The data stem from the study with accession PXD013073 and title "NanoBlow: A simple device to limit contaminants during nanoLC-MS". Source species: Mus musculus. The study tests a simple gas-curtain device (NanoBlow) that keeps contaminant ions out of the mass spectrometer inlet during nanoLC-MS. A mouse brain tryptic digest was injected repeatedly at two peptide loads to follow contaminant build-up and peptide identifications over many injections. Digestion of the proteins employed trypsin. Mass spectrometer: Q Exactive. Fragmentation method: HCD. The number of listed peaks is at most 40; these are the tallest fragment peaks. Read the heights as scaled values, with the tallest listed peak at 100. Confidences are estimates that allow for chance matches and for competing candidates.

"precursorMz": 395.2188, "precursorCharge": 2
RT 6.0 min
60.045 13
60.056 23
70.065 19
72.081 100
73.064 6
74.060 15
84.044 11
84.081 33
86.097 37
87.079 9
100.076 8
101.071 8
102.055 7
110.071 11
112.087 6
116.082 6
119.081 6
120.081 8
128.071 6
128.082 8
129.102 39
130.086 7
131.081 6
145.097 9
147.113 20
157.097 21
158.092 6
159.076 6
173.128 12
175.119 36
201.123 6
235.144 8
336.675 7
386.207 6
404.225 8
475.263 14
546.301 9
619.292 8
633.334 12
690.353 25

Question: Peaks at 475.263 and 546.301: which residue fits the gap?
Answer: They sit 71.038 apart, and that matches alanine (A) (residue mass 71.037).

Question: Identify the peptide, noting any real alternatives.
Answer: VGSAAQTR [high, 90%]

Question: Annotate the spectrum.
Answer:
72.081 V immonium
129.102 a(2)
175.119 y(1)
690.353 y(7)
157.097 b(2)
74.060 T immonium
475.263 y(4)
60.045 S immonium
633.334 y(6)
84.044 Q-NH3 immonium
546.301 y(5)
404.225 y(3)
101.071 Q immonium
336.675 y(7)-H2O++
131.081 int. SA-CO
158.092 y(1)-NH3
386.207 b(5)
112.087 R-NH3 immonium
159.076 int. SA

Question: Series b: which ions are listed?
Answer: b2 and b5.